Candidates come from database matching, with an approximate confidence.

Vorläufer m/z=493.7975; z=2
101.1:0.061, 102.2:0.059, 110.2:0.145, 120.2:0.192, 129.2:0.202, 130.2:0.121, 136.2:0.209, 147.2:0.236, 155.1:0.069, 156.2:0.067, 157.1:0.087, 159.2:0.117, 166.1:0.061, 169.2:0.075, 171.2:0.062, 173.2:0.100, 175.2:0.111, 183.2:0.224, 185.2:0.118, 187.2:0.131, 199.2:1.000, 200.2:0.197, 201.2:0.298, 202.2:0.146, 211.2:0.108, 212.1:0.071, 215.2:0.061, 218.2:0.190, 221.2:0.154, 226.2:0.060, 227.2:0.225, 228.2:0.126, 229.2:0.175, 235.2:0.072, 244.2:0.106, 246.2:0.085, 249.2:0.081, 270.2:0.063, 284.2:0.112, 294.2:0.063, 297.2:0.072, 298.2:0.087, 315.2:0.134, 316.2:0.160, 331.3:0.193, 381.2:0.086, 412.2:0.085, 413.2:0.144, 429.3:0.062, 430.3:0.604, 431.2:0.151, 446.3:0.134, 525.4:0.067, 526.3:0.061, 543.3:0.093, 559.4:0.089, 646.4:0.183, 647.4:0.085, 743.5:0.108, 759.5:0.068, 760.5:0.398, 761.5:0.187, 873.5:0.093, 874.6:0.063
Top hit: IINSLDIAK - 99%
PTMs: none; Molecular formula: C44H79N11O14; Calculated monoisotopic mass: 985.5808 Da; Error: -0.4 ppm; Explained intensity: 40%; Cleavages seen: 8 of 8; Protein match: Adipocyte plasma membrane-associated protein (LOC552536, A0A7M7GAJ0); Position in protein: 161-169; Protein's organism: Apis mellifera; Neutral mass: 985.580 Da; Residues whose order the peaks leave open: none
Peak annotations: 199.2 -> a2, 760.5 -> y7, 201.2 -> y2-NH3, 147.2 -> y1, 227.2 -> b2, 129.2 -> y1-H2O, 331.3 -> y3, 218.2 -> y2, 761.5 -> y7 isotope, 646.4 -> y6, 446.3 -> y4, 743.5 -> y7-NH3, 873.5 -> y8, 559.4 -> y5, 647.4 -> y6 isotope, 874.6 -> y8 isotope, 429.3 -> y4-NH3

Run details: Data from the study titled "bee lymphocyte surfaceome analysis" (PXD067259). Organism(s): Apis mellifera. Sample conditions: material: hemocytes; extract: cell-surface tryptic shaving peptides. Digestion was done with trypsin. Spectra were recorded on Orbitrap Exploris 240 using HCD fragmentation. Fragment masses are of low resolution, good to about 0.5 m/z.